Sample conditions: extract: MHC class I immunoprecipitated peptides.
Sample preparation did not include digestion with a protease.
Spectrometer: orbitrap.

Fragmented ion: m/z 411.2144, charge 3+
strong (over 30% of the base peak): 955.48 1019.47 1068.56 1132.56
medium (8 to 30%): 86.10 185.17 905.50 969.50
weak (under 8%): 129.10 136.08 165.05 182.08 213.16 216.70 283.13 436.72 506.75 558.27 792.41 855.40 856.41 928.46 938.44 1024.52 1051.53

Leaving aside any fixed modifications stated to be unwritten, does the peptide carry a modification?
Yes, it carries oxidation on M3.

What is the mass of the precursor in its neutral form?
Result 1230.621 Da; calc: (m/z − 1.00728) × 3.

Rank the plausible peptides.
1. VIM[+15.9949]NRRYTY (prob. 99%)

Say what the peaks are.
182.08 -> y1 | 283.13 -> y2 | 436.72 -> y6++ | 1019.47 -> y7 | 1132.56 -> y8 | 213.16 -> b2 | 855.40 -> y6-NH3 | 955.48 -> y7-CH4SO | 1068.56 -> y8-CH4SO | 558.27 -> y8-NH3++ | 185.17 -> a2 | 86.10 -> imm L/I | 136.08 -> imm Y

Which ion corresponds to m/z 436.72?
The peak at m/z 436.72 belongs to y6++, i.e. the last 6 residues (NRRYTY), charge 2+.

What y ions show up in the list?
y1, y2, y6, y7 and y8.